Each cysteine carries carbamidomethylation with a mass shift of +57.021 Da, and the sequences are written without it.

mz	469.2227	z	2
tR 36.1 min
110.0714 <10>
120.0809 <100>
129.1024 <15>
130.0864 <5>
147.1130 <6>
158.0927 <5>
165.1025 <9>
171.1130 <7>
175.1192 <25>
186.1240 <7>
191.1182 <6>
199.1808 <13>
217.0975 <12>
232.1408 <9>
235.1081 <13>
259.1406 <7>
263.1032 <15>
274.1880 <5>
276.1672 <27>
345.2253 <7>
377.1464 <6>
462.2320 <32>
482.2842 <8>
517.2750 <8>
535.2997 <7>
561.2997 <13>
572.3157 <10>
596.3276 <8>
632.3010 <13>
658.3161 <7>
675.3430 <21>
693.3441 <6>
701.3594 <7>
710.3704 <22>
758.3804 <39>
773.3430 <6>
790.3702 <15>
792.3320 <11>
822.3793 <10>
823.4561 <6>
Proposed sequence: FDNVGETR, probability 0.99
Elemental formula: C39H60N12O15
Theoretical neutral mass: 936.4301 Da
Protein's organism: Fusobacterium nucleatum
Neutral mass: 936.431 Da
Identified fragments:
m/z 120.0809: immonium F
m/z 158.0927: y1-NH3
m/z 175.1192: y1
m/z 235.1081: a2
m/z 259.1406: y2-NH3
m/z 263.1032: b2
m/z 276.1672: y2
m/z 377.1464: b3
m/z 462.2320: y4
m/z 561.2997: y5
m/z 658.3161: y6-NH3
m/z 675.3430: y6
m/z 773.3430: y7-NH3
m/z 790.3702: y7
Likely interfering peptide: ILNNHIGR, charge 2, m/z 468.77; its peaks: y2 232.1408, y3 345.2253, y4 482.2842, y5 596.3276, y6 710.3704, y7 823.4561

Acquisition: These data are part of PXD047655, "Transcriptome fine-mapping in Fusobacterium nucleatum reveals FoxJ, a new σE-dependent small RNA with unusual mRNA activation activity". In terms of species, the sample is from Fusobacterium nucleatum subsp. nucleatum ATCC 23726. Conditions of this sample: strain: ATCC 23726; material: cells; genome: NZ_CP028109.1. Protease used: trypsin. Setup: Orbitrap Fusion, HCD.